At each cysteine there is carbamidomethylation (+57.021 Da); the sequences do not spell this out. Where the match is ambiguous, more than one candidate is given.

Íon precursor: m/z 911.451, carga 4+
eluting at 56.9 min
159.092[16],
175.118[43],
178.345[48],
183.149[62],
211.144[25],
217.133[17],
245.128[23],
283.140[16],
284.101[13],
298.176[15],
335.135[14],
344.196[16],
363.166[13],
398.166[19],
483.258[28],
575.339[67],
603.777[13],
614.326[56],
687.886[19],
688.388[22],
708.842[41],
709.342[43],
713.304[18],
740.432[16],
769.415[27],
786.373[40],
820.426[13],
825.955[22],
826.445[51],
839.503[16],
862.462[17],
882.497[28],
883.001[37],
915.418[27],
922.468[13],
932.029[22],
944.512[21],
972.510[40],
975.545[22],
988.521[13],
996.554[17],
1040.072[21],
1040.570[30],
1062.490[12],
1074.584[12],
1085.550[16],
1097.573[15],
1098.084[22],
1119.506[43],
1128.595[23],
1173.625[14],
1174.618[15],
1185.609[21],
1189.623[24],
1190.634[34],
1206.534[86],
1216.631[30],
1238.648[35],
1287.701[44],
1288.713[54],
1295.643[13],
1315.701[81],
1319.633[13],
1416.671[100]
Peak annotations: 175.12 [y1], 575.34 [y4], 687.89 [y11²⁺], 769.42 [y12²⁺], 825.96 [y13²⁺], 882.50 [y14²⁺], 932.03 [y15²⁺], 996.55 [y16²⁺], 1040.07 [y17²⁺], 1097.57 [y18²⁺], 1238.65 [y21²⁺], 284.10 [b2-NH3], 159.09 [W immonium], 688.39 [y11²⁺ 13C], 883.00 [y14²⁺ 13C], 1040.57 [y17²⁺ 13C], 1098.08 [y18²⁺ 13C]
Plausible peptides:
1. WNYDGSSTGQAPGQDSEVILYPQAIFKDPFRR (very likely)
PTMs: none
Molecular formula: C164H240N44O51
Matched intensity: 25%
Bonds covered: 11 of 31
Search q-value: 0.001
Residues the ladder does not order: W1-A11, P12-Q14, P22-D28, P29-R31

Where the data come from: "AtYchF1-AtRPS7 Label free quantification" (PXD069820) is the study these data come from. Derived from Arabidopsis thaliana. Total protein from 11-day-old whole seedlings, chloroform-methanol precipitation, urea lysis, DTT/iodoacetamide, overnight tryptic digestion, C18 desalting; label-free LC-MS/MS on an Orbitrap Fusion Lumos. Sample conditions: material: whole seedlings; time: 11 days old. Digestion: trypsin. MS instrument: Orbitrap Fusion Lumos | fragmentation: HCD.